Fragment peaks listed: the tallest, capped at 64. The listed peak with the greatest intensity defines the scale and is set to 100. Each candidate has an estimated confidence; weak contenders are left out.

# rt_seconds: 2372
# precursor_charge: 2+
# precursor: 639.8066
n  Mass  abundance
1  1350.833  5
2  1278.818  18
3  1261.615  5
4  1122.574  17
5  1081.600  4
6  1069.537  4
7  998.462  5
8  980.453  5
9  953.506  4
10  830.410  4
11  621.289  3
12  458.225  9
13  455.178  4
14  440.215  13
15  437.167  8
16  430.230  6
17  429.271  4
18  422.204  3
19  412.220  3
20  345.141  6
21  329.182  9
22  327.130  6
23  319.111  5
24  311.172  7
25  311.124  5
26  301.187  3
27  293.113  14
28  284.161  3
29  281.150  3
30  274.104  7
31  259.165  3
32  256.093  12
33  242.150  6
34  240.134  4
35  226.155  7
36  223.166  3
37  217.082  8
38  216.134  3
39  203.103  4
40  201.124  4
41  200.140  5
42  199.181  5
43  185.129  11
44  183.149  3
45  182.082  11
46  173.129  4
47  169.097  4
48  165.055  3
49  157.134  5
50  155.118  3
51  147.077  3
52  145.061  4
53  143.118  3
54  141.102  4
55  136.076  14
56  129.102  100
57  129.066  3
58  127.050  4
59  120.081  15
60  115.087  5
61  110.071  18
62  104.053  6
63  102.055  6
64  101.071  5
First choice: KAKYSDMSSVY
Confidence in the match: 0.90
Alternatives: none in contention
PTMs: none
Calculated monoisotopic mass: 1277.5962 Da
Explained intensity: 10%
Bond coverage: 3 of 10
Protein match: BMP-2-inducible protein kinase (BMP2K, Q9NSY1)
Protein positions: 810-820
Measured neutral mass: 1277.599 Da
Residues the ladder does not order: K1-A2, K3-S9
Identified fragments: {"y1 +Y": 182.08, "y2 +V": 281.15, "b2 +KA": 200.14, "b9": 998.46, "b9-H2O": 980.45, "immonium M": 104.05, "immonium Y": 136.08}

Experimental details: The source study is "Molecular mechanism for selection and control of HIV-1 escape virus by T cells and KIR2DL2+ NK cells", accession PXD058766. The study covers Homo sapiens and Human immunodeficiency virus 1. Experimental condition: strain: CD4.221-C*12:02; material: B lymphoblastoid cells; treatment: HIV-1 NL4-3 PolV472A infection; genotype: virus Pol V472A mutant; time: 3 days post infection; extract: HLA class I peptides (W6/32 immunoprecipitation); fraction: even fraction pool. The peptides went into the measurement without being digested by a protease. For these measurements the instrument was Q Exactive HF.